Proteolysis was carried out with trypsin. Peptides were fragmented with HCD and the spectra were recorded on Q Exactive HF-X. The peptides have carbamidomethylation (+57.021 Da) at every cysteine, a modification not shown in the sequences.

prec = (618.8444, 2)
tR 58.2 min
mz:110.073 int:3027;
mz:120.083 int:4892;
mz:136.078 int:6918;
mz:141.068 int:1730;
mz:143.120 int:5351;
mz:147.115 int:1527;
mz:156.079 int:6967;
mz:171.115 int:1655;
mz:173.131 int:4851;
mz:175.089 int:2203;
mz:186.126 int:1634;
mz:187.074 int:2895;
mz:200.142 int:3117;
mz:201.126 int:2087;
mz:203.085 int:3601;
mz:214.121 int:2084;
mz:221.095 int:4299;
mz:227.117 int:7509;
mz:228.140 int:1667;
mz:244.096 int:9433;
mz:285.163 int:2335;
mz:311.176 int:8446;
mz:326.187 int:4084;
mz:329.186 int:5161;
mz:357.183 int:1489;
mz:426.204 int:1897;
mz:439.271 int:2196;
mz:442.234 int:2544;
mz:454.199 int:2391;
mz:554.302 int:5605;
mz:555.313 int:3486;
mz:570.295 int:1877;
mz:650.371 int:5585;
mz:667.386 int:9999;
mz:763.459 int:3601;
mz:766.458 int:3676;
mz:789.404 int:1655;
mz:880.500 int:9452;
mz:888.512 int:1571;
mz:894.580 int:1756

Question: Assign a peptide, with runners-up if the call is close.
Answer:
1. ADGINVLDIVAH [0.99]

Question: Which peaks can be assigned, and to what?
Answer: 156.079 = y1; 227.117 = y2; 326.187 = y3; 439.271 = y4; 554.302 = y5; 667.386 = y6; 766.458 = y7; 880.500 = y8; 187.074 = b2; 244.096 = b3; 357.183 = b4; 570.295 = b6; 454.199 = b5-NH3; 329.186 = a4; 143.120 = int(GI-CO); 171.115 = int(GI); 186.126 = int(NV-CO); 200.142 = int(IN-CO); 214.121 = int(NV); 228.140 = int(IN); 442.234 = int(NVLD); 110.073 = imm(H)

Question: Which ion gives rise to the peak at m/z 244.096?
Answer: The ion at m/z 244.096 is b3, corresponding to the first 3 residues (ADG), charge 1+.

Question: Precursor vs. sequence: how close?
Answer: +18.8 ppm, based on a calculated m/z of 618.8328.

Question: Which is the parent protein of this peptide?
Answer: Large ribosomal subunit protein uL4 (rplD, A0A1D2KCZ3, Brochothrix thermosphacta), residues 178 to 189.